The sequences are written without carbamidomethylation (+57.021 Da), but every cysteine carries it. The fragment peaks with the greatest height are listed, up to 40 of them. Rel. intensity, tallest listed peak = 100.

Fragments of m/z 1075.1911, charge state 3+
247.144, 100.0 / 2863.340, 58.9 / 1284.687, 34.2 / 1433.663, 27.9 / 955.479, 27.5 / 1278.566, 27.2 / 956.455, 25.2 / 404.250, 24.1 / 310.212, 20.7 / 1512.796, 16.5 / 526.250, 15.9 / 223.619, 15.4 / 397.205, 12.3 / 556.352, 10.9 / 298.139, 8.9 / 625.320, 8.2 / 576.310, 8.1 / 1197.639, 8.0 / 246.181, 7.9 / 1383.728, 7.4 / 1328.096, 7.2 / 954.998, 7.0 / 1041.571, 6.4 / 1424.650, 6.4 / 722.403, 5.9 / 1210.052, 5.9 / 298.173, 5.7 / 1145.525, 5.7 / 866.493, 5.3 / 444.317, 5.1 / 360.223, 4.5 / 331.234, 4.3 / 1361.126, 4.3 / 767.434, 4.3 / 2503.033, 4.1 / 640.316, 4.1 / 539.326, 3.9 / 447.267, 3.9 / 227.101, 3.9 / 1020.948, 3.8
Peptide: VFIPLVHEAVYCMERDNASMTQIDSAVK
Confidence: 60%
Alternatives: none of these (prob. 40%)
Interpreted peaks:
246.181  y2
247.144  b2
310.212  PLV internal
360.223  b3
404.250  y4
576.310  PLVHE internal

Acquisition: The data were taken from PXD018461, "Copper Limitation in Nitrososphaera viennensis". Origin (species): Nitrososphaera viennensis EN76. Recorded for this sample: strain: EN76; material: cells; treatment: copper limitation (TETA chelator); time: 13 days; extract: TRIzol protein extract. The digest was prepared with trypsin. Acquisition instrument: Q Exactive Plus. Fragment m/z values are singly charged equivalents where a charge could be assigned, and as recorded otherwise.